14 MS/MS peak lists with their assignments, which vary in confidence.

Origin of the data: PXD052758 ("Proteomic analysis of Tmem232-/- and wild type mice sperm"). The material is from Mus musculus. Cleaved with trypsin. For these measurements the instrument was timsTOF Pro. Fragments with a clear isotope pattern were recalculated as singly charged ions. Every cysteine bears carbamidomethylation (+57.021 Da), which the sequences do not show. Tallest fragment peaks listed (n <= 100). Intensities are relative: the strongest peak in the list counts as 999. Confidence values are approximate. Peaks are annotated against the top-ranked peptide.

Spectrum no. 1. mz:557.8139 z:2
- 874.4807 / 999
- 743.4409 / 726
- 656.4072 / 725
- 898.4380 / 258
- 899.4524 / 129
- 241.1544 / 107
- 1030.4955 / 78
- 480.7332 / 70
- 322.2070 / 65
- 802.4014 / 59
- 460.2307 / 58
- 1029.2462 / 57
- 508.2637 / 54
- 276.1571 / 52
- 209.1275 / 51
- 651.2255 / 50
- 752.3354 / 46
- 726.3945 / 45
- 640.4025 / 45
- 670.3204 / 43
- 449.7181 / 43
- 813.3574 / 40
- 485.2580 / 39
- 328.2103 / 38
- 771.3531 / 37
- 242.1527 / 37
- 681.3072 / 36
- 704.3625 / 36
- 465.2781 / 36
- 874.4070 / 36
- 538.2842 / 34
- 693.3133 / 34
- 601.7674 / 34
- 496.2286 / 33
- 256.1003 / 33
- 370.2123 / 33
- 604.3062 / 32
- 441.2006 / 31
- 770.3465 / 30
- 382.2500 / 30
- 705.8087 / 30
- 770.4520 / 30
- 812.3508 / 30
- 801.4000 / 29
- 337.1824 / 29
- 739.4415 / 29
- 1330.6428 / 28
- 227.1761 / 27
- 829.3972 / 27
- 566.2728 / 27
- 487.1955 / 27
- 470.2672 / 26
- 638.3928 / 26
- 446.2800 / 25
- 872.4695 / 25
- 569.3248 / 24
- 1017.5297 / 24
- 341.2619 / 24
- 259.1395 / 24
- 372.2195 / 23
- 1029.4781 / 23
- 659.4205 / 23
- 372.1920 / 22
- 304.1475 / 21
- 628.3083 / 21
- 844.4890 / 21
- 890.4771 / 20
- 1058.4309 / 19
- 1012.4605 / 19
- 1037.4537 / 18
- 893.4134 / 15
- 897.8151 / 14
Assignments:
y4: 446.2800
y6: 656.4072
y7: 743.4409
y7(2+): 372.2195
y8: 874.4807
b2: 241.1544
b3: 372.1920
b7: 726.3945
y2-NH3: 259.1395
y6-H2O: 638.3928
Likeliest peptide: (+26)-TLMSPLGITR
Certainty: leaning, 80%
Could also be: none

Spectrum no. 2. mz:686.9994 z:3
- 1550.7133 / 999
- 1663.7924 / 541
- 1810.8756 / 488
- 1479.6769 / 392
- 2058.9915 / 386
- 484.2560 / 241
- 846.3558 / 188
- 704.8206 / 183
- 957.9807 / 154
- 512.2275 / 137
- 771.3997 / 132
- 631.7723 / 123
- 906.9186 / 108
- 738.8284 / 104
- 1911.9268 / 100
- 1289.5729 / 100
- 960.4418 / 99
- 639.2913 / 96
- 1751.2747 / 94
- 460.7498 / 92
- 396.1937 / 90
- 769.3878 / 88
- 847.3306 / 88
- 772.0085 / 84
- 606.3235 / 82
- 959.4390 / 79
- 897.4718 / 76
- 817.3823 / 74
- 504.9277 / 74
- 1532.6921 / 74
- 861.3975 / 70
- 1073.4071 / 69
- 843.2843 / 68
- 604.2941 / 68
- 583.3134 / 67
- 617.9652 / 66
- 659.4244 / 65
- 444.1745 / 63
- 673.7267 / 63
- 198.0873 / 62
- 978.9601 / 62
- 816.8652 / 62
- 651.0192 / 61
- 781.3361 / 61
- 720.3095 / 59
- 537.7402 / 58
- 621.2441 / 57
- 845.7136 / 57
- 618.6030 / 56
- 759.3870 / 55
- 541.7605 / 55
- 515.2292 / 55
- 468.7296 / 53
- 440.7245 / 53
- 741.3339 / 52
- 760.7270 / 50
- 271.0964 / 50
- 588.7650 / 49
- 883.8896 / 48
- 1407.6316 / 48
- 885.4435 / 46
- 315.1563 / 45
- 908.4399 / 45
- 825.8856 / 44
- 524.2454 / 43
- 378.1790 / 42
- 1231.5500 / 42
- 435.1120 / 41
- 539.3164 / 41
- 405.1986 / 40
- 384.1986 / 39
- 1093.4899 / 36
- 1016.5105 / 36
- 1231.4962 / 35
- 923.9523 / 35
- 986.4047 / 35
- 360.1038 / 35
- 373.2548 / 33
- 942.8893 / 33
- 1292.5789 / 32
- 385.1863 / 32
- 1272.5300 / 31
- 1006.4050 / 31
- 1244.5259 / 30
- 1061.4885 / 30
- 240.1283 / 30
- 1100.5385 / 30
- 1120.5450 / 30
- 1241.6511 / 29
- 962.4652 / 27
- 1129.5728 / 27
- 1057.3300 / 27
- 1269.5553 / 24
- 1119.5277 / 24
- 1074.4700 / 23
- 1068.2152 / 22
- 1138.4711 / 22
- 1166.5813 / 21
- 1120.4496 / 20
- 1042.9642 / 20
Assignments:
y8(2+): 515.2292
y11(2+): 704.8206
y12: 1479.6769
y13: 1550.7133
y14: 1663.7924
y15: 1810.8756
y15(3+): 604.2941
y16: 1911.9268
b3: 396.1937
y13-H2O: 1532.6921
b3-H2O: 378.1790
precursor: 2058.9915
Likeliest peptide: FTFIAALEHCRENAHDK
Certainty: tentative, 45%
Could also be: none

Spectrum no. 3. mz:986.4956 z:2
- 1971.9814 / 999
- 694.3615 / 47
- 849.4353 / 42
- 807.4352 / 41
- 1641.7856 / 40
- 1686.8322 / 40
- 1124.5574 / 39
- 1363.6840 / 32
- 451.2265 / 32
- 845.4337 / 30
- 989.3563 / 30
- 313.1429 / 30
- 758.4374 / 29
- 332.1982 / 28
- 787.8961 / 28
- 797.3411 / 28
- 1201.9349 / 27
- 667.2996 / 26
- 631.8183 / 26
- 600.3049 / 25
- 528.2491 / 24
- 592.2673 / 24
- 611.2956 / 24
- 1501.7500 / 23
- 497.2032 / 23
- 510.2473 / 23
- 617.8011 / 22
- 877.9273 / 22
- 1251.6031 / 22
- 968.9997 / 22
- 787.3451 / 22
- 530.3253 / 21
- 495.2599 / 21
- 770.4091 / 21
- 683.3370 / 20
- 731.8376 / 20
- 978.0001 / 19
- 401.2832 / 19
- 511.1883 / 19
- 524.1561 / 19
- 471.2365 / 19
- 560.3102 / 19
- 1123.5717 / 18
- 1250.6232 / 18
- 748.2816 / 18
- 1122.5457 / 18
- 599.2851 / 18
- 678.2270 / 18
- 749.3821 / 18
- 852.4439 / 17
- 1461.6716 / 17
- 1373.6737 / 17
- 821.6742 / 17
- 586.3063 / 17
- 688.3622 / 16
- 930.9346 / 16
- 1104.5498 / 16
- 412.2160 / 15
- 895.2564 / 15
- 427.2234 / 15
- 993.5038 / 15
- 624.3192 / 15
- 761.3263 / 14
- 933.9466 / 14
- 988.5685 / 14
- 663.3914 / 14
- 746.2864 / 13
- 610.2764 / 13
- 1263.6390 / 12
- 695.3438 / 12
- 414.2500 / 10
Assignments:
y3: 401.2832
y4: 530.3253
y6: 758.4374
y9: 1123.5717
y11: 1373.6737
y13: 1501.7500
y15: 1686.8322
b4: 471.2365
b5: 528.2491
b6: 599.2851
b8: 849.4353
b5-H2O: 510.2473
b7-H2O: 694.3615
b7-NH3: 695.3438
precursor-NH3(2+): 978.0001
precursor: 1971.9814
Likeliest peptide: VWNAGALHYSDEVEIIR
Certainty: fairly confident, 90%
Could also be: none
Chemical formula: C89H134N24O27
Mass error: -4.2 ppm
Explained intensity: 54%
Protein: Collagen alpha-1(VI) chain (Col6a1, Q04857)

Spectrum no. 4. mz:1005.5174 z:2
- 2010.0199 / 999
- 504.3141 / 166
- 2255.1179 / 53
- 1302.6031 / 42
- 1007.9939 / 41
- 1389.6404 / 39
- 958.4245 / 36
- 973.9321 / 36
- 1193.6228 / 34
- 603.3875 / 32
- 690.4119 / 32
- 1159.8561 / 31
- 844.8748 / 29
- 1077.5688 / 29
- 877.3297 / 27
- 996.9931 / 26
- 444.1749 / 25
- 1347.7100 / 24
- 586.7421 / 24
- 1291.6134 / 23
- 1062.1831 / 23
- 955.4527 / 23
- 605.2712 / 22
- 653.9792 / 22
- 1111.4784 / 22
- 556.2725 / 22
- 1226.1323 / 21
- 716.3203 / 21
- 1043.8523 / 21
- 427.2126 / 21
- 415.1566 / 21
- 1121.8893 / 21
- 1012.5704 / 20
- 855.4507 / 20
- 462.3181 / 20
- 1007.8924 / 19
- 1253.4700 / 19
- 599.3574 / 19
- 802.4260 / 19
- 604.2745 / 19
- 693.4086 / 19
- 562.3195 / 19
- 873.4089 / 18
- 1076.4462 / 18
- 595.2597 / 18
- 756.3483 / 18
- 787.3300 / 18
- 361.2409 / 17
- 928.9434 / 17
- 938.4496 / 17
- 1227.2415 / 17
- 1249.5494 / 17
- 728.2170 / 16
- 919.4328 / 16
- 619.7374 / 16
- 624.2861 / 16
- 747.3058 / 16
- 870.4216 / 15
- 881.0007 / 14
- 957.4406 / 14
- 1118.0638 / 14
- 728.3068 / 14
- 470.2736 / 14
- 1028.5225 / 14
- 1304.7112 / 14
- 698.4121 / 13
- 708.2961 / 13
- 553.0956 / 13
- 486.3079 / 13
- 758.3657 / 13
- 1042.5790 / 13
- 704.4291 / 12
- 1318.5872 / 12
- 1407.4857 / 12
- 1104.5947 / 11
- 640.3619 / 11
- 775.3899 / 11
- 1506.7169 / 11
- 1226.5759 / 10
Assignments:
y4: 504.3141
y5: 603.3875
y6: 690.4119
b4: 415.1566
b7: 756.3483
b9: 957.4406
b14: 1506.7169
b12-H2O: 1302.6031
b13-H2O: 1389.6404
precursor-NH3(2+): 996.9931
precursor: 2010.0199
Likeliest peptide: M(ox)VAD(-h2o)LVENSYSISVPIFK
Certainty: doubtful, 20%
Could also be: M(ox)VADLVENSYS(-h2o)ISVPIFK (doubtful, 10%); M(ox)VADLVENS(-h2o)YSISVPIFK (doubtful, 5%)

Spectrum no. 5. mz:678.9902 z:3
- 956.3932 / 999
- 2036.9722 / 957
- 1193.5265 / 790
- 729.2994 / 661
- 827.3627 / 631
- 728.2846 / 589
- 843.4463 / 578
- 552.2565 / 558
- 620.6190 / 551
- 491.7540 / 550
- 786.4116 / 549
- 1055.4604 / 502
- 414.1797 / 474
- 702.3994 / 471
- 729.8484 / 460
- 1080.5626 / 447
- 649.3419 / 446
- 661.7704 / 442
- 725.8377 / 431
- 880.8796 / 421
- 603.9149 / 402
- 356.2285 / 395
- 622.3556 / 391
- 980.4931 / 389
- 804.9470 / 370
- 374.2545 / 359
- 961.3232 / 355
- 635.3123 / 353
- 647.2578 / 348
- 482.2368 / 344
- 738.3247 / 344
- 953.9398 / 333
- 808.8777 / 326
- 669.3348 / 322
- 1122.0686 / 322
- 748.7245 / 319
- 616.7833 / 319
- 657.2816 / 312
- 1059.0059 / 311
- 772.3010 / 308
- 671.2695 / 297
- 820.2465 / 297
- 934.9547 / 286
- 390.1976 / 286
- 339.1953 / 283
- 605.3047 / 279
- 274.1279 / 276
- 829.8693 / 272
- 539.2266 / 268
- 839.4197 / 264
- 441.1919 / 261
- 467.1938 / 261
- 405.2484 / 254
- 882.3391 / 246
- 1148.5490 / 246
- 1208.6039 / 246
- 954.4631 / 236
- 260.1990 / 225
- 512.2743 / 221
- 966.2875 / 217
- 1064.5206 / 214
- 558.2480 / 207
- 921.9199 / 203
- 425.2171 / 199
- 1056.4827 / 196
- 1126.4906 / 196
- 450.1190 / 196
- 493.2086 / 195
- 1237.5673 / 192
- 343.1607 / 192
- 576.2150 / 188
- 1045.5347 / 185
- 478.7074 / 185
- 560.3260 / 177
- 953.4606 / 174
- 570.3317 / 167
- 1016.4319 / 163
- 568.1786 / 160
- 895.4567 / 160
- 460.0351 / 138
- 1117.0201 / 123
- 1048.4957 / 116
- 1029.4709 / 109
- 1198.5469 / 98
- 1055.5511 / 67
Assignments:
y2: 260.1990
y4: 560.3260
y6: 786.4116
y7: 843.4463
y8: 980.4931
y10: 1208.6039
y15(2+): 839.4197
b7: 728.2846
b8: 827.3627
b9: 956.3932
b10: 1055.4604
b14(2+): 738.3247
y3-H2O: 356.2285
y8-NH3(2+): 482.2368
Likeliest peptide: M(ox)D(-h2o)ISAPDVEVHGPEWNLK
Certainty: leaning, 70%
Could also be: M(ox)DISAPD(-h2o)VEVHGPEWNLK (doubtful, 10%); M(ox)DIS(-h2o)APDVEVHGPEWNLK (doubtful, 5%)
Protein: AHNAK nucleoprotein (Ahnak, E9Q616)

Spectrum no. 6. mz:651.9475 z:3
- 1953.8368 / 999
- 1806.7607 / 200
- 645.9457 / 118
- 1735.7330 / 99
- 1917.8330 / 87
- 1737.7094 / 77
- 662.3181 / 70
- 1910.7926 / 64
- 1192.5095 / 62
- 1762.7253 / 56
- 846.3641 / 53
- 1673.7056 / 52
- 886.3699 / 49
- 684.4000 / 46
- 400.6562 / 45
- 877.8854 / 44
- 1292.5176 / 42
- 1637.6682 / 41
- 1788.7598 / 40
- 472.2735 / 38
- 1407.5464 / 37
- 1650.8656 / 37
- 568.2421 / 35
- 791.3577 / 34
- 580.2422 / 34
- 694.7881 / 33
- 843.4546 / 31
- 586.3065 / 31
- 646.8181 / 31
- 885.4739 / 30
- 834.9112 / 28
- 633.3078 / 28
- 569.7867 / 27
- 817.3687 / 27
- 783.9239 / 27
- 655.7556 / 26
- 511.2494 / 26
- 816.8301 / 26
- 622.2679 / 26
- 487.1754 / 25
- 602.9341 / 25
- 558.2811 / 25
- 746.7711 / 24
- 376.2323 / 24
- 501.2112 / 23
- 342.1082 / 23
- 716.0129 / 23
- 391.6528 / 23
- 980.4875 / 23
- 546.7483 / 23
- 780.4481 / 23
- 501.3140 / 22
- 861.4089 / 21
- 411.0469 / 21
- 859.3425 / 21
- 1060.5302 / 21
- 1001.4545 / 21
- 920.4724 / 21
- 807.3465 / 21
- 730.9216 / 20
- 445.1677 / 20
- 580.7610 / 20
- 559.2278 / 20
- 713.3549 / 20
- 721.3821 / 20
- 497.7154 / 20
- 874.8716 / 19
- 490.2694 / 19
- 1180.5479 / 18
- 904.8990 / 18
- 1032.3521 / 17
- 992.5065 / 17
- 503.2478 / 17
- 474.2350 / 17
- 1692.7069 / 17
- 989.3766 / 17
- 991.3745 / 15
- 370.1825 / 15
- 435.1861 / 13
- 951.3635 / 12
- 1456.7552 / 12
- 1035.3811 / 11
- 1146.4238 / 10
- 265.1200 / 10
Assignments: no assignments
Likeliest peptide: no confident match

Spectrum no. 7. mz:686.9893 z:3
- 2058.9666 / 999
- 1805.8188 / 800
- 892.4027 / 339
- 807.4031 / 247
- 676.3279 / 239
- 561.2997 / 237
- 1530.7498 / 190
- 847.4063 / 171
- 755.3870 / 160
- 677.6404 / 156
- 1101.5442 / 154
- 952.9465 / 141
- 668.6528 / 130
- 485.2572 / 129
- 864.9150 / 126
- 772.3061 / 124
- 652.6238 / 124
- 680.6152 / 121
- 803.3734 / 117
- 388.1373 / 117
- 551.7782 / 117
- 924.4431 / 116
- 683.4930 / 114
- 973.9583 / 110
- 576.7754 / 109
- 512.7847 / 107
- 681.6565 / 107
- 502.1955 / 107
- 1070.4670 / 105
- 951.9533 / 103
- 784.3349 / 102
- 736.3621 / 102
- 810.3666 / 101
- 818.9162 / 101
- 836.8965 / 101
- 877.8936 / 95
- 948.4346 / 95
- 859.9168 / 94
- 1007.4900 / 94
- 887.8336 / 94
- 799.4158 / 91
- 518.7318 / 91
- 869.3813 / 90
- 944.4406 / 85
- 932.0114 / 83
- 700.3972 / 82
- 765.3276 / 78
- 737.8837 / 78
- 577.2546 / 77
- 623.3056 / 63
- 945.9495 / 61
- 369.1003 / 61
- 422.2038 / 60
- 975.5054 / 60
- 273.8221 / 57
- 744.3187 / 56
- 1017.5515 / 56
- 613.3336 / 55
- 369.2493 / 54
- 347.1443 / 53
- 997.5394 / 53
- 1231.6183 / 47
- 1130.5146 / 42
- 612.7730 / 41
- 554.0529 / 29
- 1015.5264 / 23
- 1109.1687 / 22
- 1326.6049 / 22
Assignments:
y5: 561.2997
y6: 676.3279
y8: 892.4027
y10(2+): 551.7782
y14: 1530.7498
y16: 1805.8188
y17(2+): 952.9465
b7: 772.3061
y15-H2O(2+): 836.8965
y17-NH3(2+): 944.4406
a7: 744.3187
precursor: 2058.9666
Likeliest peptide: GPVDCGWGKPISEN(deam)LDSAR
Certainty: fairly confident, 90%
Could also be: none
Chemical formula: C87H135N25O31S
Mass error: -0.8 ppm
Explained intensity: 40%
Protein: Sperm acrosome membrane-associated protein 1 (Spaca1, Q9DA48)

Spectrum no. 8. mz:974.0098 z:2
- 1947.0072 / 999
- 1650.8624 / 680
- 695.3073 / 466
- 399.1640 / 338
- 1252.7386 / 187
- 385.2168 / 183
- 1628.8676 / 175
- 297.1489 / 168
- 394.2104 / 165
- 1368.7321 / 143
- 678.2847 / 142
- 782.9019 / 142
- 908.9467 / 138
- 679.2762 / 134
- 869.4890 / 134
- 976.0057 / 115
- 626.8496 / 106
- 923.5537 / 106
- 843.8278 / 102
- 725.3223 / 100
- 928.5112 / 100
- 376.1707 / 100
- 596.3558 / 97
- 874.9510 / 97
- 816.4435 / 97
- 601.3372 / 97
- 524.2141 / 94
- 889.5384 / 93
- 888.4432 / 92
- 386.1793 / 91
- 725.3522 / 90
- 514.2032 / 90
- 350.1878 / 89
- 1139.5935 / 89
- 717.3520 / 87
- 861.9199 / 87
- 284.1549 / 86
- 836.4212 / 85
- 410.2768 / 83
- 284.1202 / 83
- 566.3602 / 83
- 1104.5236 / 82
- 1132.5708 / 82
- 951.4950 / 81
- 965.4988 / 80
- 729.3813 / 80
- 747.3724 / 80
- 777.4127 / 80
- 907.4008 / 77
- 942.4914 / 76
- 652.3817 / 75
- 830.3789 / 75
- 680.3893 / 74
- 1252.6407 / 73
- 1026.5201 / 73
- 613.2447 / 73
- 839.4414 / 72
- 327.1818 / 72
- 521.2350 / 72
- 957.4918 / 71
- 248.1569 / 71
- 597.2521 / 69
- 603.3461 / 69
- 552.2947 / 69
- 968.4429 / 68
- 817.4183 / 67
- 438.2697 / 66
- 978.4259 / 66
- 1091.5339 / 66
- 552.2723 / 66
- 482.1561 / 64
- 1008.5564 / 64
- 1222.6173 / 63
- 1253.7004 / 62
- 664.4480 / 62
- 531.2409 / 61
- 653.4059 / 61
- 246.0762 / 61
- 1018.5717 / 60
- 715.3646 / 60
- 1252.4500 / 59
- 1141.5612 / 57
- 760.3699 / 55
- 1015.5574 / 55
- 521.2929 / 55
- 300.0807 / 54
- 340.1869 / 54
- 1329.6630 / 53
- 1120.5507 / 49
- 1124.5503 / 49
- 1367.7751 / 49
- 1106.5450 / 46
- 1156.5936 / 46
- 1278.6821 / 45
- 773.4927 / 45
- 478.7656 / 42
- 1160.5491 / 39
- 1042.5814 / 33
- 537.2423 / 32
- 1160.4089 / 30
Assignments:
y2: 248.1569
y3: 385.2168
y6: 652.3817
y8: 928.5112
y11(2+): 626.8496
y13(2+): 777.4127
y14: 1650.8624
b3: 297.1489
b4: 394.2104
b6: 695.3073
b10: 1132.5708
y14-NH3(2+): 817.4183
b6-NH3: 678.2847
precursor-NH3(2+): 965.4988
precursor: 1947.0072
PWD internal: 399.1640
PNIL internal: 438.2697
Likeliest peptide: (+26)-VGNPWDPNILYGPLHTK
Certainty: fairly confident, 85%
Could also be: none
Mass error: +0.0 ppm
Explained intensity: 37%
Protein: Alpha-aminoadipic semialdehyde dehydrogenase (Aldh7a1, Q9DBF1)

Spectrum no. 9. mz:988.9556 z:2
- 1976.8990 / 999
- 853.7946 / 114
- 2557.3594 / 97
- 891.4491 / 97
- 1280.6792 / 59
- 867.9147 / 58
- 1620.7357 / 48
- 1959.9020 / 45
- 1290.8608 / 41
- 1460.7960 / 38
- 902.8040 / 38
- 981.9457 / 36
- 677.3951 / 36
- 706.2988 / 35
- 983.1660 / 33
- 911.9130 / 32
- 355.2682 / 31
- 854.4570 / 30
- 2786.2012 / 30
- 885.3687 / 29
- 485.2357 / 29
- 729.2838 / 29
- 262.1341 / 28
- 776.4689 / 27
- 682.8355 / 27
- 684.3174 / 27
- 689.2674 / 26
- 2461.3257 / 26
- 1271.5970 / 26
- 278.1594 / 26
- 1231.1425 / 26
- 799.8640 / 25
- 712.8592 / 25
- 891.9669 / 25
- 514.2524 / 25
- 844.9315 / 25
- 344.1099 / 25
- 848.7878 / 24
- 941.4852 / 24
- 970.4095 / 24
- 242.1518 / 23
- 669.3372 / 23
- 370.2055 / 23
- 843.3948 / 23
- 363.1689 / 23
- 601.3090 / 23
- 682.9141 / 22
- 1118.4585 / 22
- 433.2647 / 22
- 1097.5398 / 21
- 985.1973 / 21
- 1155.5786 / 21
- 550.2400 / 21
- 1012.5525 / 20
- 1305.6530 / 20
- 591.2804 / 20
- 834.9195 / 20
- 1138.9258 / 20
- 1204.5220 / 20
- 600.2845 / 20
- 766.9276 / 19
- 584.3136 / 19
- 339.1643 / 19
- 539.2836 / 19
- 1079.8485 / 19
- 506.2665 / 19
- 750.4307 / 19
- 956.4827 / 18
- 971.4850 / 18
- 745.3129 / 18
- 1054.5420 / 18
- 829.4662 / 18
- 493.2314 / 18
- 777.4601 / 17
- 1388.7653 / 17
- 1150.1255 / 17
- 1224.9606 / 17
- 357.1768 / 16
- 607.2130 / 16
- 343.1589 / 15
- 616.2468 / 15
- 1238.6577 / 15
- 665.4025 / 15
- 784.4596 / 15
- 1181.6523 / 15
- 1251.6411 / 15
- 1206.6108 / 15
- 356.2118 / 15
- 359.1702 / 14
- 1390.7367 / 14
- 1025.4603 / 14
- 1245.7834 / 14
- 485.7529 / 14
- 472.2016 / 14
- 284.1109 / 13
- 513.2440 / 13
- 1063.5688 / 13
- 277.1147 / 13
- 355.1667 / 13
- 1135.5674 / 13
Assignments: no assignments
Likeliest peptide: unknown

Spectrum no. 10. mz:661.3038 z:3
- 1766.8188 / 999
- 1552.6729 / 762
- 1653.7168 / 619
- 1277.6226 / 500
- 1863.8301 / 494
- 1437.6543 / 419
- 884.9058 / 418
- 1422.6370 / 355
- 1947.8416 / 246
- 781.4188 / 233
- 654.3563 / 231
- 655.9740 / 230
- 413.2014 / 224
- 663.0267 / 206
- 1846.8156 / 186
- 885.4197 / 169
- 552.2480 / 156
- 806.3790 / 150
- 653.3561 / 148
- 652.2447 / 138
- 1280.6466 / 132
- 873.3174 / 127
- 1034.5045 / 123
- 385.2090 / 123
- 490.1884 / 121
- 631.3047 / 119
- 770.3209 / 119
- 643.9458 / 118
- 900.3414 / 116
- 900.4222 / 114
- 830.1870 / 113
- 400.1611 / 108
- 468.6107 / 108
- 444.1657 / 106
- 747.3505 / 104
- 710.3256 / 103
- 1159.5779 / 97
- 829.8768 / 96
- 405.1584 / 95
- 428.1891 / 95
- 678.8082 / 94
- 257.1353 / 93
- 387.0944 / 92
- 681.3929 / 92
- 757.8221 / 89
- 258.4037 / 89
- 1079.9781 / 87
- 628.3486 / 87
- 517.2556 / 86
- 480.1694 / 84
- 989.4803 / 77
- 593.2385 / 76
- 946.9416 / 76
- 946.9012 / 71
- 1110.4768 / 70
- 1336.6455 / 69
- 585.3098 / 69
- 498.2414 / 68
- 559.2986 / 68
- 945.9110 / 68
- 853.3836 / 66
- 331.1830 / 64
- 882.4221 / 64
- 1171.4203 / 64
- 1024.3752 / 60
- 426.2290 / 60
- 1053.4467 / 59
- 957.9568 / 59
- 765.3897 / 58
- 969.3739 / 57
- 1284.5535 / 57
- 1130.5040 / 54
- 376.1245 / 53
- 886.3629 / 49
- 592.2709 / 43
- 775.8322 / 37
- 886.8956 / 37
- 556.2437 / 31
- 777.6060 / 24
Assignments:
y5: 653.3561
y6: 781.4188
y8(2+): 517.2556
y10: 1277.6226
y11: 1437.6543
y12: 1552.6729
y13: 1653.7168
y14: 1766.8188
y11-H2O(2+): 710.3256
y15-NH3: 1863.8301
b4-NH3: 413.2014
b14-H2O(2+): 829.8768
FHD internal: 400.1611
CPF internal: 405.1584
Likeliest peptide: TNLTDCPFHDQPHLMR
Certainty: confident, 98%
Could also be: none
Chemical formula: C84H128N26O26S2
Mass error: -2.0 ppm
Explained intensity: 42%
Protein: Cystatin-C (Cst3, P21460)

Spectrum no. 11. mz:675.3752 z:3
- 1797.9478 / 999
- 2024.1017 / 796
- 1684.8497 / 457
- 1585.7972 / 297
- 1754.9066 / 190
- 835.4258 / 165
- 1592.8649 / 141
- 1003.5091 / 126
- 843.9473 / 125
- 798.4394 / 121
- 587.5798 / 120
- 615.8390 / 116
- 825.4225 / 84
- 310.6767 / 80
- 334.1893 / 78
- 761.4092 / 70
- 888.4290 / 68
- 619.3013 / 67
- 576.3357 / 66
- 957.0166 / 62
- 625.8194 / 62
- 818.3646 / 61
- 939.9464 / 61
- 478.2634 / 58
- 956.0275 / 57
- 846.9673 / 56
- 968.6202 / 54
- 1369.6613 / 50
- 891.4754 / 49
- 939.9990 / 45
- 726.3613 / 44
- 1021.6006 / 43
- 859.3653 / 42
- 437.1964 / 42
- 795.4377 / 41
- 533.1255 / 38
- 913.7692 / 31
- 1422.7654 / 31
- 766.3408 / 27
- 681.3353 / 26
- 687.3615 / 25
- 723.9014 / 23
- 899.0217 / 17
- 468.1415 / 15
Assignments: no assignments
Likeliest peptide: not identified

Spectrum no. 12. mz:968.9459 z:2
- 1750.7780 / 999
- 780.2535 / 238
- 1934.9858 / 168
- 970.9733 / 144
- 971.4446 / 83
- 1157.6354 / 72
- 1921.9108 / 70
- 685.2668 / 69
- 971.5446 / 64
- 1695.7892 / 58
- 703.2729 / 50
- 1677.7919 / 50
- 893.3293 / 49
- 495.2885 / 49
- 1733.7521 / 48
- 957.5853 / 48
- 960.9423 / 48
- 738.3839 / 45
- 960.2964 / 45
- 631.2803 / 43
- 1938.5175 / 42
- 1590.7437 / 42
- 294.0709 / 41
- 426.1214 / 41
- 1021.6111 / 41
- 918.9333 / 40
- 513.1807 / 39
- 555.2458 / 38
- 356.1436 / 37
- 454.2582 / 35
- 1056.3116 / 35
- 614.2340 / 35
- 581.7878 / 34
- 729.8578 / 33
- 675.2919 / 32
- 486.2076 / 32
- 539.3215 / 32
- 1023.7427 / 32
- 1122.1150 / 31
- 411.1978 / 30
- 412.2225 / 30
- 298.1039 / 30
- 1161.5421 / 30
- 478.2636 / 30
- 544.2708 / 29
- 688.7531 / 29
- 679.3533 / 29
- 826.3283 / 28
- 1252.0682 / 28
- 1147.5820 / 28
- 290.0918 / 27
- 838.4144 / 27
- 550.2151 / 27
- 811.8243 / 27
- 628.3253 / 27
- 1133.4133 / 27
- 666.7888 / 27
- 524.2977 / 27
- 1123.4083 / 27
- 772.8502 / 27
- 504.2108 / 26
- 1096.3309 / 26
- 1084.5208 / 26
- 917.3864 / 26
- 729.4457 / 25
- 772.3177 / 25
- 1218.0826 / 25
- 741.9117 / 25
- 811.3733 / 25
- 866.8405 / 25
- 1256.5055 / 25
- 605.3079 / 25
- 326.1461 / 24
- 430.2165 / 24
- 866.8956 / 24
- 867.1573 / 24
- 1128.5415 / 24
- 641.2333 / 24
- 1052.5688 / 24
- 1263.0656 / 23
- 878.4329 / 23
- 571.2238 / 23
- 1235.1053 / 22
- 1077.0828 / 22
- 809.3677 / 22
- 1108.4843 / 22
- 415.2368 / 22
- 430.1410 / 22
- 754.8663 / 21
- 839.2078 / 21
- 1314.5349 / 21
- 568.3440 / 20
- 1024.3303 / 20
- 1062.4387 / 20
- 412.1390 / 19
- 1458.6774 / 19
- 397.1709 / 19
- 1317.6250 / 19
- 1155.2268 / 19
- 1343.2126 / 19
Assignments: no assignments
Likeliest peptide: no reliable match

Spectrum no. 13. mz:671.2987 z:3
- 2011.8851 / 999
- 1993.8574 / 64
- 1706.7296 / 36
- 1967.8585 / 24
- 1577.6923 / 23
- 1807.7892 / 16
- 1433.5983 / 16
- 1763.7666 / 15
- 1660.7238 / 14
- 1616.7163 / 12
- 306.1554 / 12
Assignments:
y2: 306.1554
y12: 1433.5983
y14: 1660.7238
y15: 1807.7892
b14: 1577.6923
b15: 1706.7296
precursor: 2011.8851
Likeliest peptide: GFFVQPTVFSNVTDEMR with a calcium ion in place of two protons (+37.947 Da) (unlocalised)
Certainty: tentative, 40%
Could also be: FASEAEDKVREECCPGK (doubtful, 10%)

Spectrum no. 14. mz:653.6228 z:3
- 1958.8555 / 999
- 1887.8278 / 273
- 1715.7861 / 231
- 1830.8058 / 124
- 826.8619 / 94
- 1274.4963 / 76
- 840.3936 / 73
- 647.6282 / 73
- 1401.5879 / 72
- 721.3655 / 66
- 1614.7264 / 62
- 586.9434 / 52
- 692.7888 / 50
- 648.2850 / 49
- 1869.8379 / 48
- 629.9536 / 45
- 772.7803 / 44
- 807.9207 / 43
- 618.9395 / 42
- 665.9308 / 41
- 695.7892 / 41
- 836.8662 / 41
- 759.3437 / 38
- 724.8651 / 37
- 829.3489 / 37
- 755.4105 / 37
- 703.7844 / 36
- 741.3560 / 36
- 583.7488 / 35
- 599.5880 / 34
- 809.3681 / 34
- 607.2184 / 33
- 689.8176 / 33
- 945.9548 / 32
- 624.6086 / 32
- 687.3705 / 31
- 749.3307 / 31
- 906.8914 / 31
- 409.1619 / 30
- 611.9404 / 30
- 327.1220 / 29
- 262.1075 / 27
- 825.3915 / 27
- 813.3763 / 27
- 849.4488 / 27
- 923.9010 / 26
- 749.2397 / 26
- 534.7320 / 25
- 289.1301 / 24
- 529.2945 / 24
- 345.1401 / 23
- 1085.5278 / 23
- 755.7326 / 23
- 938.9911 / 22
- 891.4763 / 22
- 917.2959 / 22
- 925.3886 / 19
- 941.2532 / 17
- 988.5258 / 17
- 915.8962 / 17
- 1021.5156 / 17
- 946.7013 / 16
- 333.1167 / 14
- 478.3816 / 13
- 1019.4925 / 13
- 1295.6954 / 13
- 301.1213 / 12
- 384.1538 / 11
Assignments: no assignments
Likeliest peptide: none found